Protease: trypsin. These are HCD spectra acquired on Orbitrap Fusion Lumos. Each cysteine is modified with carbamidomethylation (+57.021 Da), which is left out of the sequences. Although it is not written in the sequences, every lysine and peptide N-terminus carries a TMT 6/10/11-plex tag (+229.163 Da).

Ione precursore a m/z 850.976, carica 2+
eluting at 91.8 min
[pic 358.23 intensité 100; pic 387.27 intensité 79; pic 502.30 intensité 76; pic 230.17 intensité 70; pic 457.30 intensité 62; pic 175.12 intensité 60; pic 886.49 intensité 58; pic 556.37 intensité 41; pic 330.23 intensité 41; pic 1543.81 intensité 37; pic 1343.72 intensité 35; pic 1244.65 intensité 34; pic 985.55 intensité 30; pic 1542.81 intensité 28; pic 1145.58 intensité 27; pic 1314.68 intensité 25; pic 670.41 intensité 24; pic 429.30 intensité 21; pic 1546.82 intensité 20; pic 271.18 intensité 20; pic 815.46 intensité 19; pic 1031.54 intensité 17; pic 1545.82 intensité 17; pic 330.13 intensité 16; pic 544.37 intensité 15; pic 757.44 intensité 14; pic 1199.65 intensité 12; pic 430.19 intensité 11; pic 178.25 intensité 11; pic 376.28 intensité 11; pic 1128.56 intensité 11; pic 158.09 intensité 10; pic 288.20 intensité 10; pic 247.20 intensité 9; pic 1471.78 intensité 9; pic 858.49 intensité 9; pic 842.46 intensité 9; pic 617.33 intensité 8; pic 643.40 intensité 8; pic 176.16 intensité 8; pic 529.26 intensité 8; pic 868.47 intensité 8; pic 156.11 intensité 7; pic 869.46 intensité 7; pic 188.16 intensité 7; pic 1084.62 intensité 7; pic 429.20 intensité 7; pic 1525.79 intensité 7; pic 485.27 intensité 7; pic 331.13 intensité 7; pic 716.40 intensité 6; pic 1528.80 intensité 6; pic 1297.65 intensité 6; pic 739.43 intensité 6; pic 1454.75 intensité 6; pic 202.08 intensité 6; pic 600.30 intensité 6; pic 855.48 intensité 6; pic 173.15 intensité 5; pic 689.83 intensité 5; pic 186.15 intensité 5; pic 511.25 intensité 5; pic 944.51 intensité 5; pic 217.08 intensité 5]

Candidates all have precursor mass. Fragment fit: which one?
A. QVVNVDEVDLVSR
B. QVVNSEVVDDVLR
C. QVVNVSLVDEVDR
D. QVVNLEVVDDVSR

The peptide is QVVNSEVVDDVLR (B). Matched ions (b and y): 9 for A, 22 for B, 9 for C and 9 for D.

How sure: high, 99%
Annotated peaks:
  158.09 y1-NH3
  175.12 y1
  202.08 internal NS
  217.08 internal SE
  230.17 whole tag
  271.18 y2-NH3
  288.20 y2
  330.13 internal VDD
  330.23 a1
  331.13 internal NSE
  358.23 b1
  387.27 y3
  429.20 internal VVDD
  429.30 a2
  430.19 internal VNSE
  457.30 b2
  485.27 y4-NH3
  502.30 y4
  556.37 b3
  600.30 y5-NH3
  617.33 y5
  670.41 b4
  716.40 y6
  739.43 b5-H2O
  757.44 b5
  815.46 y7
  842.46 parent-NH3++
  858.49 a6
  868.47 b6-H2O
  869.46 b6-NH3
  886.49 b6
  944.51 y8
  985.55 b7
  1031.54 y9
  1084.62 b8
  1128.56 y10-NH3
  1145.58 y10
  1199.65 b9
  1244.65 y11
  1297.65 b10-NH3
  1314.68 b10
  1343.72 y12